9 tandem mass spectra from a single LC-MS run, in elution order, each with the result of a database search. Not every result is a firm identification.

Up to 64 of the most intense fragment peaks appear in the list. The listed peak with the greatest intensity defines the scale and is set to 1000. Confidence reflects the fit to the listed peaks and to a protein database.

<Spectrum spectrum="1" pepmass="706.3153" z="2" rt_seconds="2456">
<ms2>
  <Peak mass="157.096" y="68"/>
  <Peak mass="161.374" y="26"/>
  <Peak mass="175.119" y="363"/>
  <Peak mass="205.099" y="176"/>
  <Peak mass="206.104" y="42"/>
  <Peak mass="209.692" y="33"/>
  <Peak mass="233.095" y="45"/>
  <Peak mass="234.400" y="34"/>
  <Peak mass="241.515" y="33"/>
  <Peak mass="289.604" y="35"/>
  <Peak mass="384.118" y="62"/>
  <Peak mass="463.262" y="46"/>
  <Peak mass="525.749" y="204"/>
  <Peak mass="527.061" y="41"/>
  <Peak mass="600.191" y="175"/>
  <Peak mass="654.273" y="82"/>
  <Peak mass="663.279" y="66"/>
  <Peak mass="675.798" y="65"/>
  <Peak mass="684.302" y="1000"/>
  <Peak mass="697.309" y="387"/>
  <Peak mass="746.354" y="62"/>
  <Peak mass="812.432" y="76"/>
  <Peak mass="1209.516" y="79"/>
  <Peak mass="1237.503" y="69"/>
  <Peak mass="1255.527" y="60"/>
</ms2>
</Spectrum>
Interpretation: none found

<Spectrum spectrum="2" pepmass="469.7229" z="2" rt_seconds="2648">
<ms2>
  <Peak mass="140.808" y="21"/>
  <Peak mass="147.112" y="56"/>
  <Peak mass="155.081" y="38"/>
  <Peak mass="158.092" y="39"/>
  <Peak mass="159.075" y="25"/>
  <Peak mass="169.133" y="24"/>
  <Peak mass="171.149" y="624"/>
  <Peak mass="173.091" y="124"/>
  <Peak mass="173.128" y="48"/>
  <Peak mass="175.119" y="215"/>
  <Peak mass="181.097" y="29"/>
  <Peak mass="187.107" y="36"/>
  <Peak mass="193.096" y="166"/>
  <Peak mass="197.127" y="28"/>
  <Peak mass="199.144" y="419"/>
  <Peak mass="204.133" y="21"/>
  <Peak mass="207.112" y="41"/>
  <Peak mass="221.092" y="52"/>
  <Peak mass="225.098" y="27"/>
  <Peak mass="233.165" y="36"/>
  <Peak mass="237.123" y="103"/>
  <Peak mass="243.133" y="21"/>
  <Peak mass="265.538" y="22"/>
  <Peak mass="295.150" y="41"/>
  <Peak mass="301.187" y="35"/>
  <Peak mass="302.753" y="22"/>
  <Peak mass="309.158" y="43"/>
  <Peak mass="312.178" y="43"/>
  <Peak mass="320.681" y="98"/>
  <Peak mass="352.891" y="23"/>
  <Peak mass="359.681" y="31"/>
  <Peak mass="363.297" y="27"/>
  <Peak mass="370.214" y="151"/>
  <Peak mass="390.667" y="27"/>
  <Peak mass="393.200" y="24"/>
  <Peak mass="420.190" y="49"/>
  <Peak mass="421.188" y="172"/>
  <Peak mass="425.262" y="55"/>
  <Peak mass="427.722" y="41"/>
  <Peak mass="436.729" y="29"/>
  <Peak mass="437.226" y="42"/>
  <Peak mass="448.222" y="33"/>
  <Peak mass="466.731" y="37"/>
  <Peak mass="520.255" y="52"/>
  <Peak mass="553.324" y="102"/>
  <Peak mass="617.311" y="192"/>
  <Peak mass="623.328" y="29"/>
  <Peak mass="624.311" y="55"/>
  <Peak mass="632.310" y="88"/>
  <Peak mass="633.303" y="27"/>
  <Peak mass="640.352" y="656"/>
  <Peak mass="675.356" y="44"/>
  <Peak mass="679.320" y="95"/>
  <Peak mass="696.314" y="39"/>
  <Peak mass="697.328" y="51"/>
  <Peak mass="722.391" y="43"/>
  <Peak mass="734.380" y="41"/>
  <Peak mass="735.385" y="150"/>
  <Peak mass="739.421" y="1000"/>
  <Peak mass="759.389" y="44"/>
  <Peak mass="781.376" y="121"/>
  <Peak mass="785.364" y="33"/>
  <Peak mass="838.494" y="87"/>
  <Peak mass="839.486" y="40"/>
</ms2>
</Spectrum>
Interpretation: GYTPVGC[Carbamidomethyl]GK (85%)
Matched peaks: 147.112: y1; 187.107: y2-NH3; 193.096: a2; 204.133: y2; 221.092: b2; 309.158: y6++; 359.681: y7++; 421.188: y4; 520.255: y5; 617.311: y6
Another precursor seems to contribute: VVVSQLHR, 2+, precursor 469.28. Ions: 175.119: y1; 199.144: b2; 312.178: y2; 425.262: y3; 553.324: y4; 640.352: y5; 739.421: y6; 838.494: y7

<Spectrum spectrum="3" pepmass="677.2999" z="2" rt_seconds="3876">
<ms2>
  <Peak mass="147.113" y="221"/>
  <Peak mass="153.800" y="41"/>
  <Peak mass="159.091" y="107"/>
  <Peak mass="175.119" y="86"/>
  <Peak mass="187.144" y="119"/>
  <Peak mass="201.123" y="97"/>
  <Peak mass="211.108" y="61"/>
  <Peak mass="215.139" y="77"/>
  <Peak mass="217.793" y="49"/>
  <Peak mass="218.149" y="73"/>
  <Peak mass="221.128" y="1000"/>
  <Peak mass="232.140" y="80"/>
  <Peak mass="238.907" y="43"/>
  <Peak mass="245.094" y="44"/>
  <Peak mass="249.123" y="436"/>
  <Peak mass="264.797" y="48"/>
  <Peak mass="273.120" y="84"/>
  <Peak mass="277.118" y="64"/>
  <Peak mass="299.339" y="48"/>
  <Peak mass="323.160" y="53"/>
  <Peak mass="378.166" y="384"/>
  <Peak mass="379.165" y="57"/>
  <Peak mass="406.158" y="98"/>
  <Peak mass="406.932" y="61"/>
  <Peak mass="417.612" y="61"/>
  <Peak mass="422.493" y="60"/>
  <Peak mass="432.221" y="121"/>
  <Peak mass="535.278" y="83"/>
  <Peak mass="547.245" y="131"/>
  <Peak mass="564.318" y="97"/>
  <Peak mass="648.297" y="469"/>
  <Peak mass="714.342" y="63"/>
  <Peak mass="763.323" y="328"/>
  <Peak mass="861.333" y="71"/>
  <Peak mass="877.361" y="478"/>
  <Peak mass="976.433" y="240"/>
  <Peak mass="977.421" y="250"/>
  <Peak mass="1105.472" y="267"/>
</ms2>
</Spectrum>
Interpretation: no reliable match

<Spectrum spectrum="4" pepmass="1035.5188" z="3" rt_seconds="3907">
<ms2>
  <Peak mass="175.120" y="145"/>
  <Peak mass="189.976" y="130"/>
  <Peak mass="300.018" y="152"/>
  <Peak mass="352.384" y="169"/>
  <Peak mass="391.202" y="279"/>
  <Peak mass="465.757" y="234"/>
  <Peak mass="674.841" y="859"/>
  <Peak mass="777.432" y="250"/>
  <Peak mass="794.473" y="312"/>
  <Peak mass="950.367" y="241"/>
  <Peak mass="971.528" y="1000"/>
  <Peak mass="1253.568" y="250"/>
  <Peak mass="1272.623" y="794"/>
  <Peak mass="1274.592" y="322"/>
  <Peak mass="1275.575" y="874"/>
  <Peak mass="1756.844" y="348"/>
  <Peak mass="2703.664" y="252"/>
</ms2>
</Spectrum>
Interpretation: not identified

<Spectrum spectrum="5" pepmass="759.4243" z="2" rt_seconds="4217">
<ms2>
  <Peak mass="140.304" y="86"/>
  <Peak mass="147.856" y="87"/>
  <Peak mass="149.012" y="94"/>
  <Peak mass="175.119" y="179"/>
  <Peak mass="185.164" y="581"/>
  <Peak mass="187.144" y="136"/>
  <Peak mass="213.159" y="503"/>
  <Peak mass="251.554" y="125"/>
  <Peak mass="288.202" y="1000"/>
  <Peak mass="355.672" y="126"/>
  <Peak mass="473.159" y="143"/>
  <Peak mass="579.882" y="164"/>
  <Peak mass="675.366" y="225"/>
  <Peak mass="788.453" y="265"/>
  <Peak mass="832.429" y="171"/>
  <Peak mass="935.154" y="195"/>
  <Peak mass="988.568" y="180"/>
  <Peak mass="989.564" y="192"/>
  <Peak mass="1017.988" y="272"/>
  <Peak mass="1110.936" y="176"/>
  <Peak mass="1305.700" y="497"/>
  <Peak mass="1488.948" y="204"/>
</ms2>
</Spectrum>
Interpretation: VLESTSLIVEDGKK (90%)
Matched peaks: 185.164: a2; 213.159: b2; 675.366: y6; 788.453: y7; 988.568: y9; 989.564: y9 isotope; 1305.700: y12

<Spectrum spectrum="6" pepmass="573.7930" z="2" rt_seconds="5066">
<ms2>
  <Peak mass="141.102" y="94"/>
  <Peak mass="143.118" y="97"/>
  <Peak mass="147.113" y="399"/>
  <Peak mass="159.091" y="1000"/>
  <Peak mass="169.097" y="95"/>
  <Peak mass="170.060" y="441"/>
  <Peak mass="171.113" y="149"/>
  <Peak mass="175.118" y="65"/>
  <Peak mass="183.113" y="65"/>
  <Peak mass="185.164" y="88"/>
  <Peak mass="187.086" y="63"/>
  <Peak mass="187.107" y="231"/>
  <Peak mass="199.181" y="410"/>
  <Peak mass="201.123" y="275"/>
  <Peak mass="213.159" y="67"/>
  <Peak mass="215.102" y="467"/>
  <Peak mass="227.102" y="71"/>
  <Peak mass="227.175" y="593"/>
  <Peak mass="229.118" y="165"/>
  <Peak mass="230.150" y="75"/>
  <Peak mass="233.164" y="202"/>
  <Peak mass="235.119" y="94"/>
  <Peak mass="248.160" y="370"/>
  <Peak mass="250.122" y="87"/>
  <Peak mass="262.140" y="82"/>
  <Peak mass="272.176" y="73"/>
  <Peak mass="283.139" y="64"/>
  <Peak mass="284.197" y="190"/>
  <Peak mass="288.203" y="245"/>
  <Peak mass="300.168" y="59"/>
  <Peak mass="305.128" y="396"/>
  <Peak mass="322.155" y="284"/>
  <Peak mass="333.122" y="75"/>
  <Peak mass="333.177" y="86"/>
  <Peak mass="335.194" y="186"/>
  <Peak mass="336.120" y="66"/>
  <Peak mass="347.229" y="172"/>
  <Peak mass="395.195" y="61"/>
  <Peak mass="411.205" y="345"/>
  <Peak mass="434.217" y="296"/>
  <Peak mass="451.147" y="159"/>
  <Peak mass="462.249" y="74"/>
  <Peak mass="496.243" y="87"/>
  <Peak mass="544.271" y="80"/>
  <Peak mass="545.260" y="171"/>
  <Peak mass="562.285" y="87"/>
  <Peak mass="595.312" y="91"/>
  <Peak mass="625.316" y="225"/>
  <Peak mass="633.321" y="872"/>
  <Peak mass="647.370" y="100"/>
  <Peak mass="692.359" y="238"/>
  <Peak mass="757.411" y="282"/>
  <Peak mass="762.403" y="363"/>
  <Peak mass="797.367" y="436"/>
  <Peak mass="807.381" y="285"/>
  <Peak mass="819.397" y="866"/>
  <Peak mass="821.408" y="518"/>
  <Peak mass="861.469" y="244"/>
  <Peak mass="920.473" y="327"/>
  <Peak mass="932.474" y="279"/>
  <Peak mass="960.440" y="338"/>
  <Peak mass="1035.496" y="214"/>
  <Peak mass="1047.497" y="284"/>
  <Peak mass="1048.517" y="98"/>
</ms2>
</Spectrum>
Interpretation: VEVSVHFSDK (60%)
Matched peaks: 147.113: y1; 201.123: a2; 229.118: b2; 262.140: y2; 434.217: b8-H2O++; 496.243: y4; 819.397: y7; 1047.497: y9

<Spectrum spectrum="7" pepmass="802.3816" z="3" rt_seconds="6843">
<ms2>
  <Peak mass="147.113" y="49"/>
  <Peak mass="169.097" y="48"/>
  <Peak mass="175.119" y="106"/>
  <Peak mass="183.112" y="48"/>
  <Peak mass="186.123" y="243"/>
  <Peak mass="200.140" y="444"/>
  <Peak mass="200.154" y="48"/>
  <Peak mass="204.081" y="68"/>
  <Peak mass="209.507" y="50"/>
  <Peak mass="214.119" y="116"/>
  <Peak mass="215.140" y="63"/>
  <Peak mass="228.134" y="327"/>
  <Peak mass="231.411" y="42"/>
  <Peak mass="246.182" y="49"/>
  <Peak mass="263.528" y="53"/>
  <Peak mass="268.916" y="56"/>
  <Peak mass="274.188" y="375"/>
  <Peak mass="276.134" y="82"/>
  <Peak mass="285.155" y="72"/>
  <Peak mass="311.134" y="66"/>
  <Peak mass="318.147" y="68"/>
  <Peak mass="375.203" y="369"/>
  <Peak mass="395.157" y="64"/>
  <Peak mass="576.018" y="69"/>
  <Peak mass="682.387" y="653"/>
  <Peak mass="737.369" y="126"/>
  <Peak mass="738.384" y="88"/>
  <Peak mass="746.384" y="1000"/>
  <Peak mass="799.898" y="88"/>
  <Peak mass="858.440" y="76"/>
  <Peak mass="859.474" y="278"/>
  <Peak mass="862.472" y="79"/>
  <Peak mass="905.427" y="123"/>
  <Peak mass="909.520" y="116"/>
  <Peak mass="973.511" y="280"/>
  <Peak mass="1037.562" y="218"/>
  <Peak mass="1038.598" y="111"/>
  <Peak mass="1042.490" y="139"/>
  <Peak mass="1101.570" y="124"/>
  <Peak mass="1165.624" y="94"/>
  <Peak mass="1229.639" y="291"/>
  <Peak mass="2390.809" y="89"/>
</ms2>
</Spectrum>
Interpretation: none found
Some peaks fit a peptide that may have been co-isolated: NLFQQNIPLM[Oxidation]DVR, 2+, precursor 802.42. Ions: 175.119: y1; 228.134: b2; 274.188: y2; 375.203: b3; 746.384: y6; 859.474: y7; 973.511: y8; 1101.570: y9; 1229.639: y10

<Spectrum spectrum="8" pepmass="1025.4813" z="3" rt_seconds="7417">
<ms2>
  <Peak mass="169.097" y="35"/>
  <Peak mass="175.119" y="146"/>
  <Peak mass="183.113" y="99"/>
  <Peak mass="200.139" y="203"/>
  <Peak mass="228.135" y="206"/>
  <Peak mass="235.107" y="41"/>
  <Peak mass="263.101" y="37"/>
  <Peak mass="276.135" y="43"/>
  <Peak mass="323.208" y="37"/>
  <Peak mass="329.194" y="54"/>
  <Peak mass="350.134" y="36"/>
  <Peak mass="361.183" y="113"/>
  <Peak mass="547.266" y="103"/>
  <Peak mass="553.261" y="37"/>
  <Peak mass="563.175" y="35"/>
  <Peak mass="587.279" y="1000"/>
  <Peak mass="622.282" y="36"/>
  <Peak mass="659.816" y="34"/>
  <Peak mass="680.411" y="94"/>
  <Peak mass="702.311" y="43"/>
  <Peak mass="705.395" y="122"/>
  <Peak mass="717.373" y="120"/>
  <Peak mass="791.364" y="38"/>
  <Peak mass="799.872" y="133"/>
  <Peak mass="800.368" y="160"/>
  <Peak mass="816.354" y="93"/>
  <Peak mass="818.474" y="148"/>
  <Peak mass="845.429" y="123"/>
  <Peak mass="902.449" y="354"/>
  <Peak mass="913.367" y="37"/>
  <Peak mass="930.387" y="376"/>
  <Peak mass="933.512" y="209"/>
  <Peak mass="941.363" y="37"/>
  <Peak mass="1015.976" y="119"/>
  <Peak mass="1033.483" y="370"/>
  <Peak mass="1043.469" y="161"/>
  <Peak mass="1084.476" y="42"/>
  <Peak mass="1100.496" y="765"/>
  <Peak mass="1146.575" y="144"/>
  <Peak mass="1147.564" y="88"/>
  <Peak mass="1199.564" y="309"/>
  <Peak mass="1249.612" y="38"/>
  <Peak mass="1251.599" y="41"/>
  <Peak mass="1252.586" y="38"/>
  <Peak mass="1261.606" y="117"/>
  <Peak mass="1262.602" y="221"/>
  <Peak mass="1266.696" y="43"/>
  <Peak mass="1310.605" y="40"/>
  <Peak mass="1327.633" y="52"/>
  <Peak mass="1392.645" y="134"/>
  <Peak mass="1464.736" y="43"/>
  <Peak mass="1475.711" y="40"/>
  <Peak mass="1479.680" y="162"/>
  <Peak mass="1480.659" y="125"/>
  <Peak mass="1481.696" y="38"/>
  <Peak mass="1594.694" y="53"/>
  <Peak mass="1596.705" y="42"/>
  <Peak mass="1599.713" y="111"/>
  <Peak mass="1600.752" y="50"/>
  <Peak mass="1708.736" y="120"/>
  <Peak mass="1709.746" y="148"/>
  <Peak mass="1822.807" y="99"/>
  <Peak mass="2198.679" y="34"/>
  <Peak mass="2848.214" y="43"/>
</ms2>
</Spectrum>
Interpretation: unassigned
Some peaks fit a peptide that may have been co-isolated: QVINDSMDIMGGAGISMGPR, 2+, precursor 1024.98. Ions: 175.119: y1; 228.135: b2; 329.194: y3; 547.266: y5; 717.373: y7; 845.429: y9; 902.449: y10; 1146.575: y12; 1261.606: y13; 1392.645: y14; 1479.680: y15; 1594.694: y16; 1708.736: y17

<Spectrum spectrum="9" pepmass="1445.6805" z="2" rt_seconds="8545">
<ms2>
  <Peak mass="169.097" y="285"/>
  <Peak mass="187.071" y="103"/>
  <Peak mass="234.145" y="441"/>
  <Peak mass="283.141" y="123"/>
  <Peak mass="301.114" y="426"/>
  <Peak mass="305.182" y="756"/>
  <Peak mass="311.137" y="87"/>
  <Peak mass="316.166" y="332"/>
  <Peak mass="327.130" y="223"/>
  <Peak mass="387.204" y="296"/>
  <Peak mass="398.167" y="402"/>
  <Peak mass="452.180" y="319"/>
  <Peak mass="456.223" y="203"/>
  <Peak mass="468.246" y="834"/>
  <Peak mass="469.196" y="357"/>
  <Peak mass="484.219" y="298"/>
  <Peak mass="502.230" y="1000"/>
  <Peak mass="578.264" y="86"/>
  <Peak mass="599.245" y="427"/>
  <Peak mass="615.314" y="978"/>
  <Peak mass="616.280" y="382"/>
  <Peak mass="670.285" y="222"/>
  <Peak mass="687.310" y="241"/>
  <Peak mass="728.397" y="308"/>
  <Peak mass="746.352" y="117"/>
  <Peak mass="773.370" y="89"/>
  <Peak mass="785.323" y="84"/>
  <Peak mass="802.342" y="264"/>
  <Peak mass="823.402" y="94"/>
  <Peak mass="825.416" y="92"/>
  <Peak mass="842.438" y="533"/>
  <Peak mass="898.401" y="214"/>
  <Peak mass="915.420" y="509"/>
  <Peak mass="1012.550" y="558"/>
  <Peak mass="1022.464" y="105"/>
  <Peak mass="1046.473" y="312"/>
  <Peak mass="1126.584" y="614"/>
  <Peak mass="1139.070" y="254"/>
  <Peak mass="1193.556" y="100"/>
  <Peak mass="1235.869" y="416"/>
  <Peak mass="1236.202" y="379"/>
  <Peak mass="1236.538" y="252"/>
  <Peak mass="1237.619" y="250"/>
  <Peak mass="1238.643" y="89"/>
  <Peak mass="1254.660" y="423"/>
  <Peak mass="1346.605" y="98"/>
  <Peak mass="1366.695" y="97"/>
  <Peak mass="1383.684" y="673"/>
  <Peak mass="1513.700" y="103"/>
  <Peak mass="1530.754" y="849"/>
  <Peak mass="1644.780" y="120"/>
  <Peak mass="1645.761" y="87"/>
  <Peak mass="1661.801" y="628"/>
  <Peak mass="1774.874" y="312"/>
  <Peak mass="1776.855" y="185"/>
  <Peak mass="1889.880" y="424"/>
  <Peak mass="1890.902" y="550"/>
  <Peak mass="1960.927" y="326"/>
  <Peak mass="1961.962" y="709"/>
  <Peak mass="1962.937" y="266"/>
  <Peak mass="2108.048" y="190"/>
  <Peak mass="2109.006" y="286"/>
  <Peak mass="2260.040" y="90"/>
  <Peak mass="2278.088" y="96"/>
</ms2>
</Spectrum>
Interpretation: unassigned

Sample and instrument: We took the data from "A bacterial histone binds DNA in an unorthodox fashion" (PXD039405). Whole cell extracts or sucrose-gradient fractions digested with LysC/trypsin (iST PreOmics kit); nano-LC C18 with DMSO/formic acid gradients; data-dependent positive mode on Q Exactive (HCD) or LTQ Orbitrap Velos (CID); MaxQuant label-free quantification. Sample details: organism: Bdellovibrio bacteriovorus; material: cells; extract: whole cell extract; method: Q Exactive, HCD, 120 min gradient. Proteins were cut into peptides with trypsin. MS2 fragmentation method: HCD.